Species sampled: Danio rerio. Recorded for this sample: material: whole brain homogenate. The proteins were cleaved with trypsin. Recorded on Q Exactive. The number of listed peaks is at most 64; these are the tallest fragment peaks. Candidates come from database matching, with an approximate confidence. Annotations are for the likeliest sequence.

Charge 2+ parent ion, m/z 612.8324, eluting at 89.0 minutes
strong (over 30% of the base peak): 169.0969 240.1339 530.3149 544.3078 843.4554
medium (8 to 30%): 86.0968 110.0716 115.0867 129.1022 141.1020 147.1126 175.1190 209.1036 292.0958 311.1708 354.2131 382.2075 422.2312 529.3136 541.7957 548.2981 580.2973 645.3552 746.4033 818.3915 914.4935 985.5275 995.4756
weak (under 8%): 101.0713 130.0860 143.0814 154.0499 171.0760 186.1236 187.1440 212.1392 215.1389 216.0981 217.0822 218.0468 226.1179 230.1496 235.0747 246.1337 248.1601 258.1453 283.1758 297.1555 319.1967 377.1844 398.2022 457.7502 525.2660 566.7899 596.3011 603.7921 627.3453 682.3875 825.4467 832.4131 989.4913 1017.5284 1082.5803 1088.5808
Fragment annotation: 101.0713 Q immonium, 115.0867 a2, 129.1022 y1-18, 130.0860 y1-17, 141.1020 int AP-28, 143.0814 b2, 147.1126 y1, 169.0969 int AP, 212.1392 a3, 226.1179 int PQ, 230.1496 y2-18, 240.1339 b3, 248.1601 y2, 283.1758 a4, 297.1555 int PQA, 311.1708 b4, 319.1967 y3, 354.2131 a5, 382.2075 b5, 398.2022 int TPQA, 422.2312 y8(2+), 457.7502 y9(2+), 525.2660 int PTTPQ, 541.7957 y11(2+), 544.3078 y5, 596.3011 int PTTPQA, 627.3453 y6-18, 645.3552 y6, 746.4033 y7, 825.4467 y8-18, 843.4554 y8, 914.4935 y9, 985.5275 y10, 1082.5803 y11
Peptide: AAPAAPTTPQATK, 0.99
Mods: none; Chemical formula: C53H89N15O18; Share of listed intensity explained: 69%; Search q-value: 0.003; Protein match: Titin isoform X1 (ttn.1, A0AC58GHJ4); Protein positions: 3581-3593; Precursor neutral mass: 1223.650 Da; Order taken from the database: P9-Q10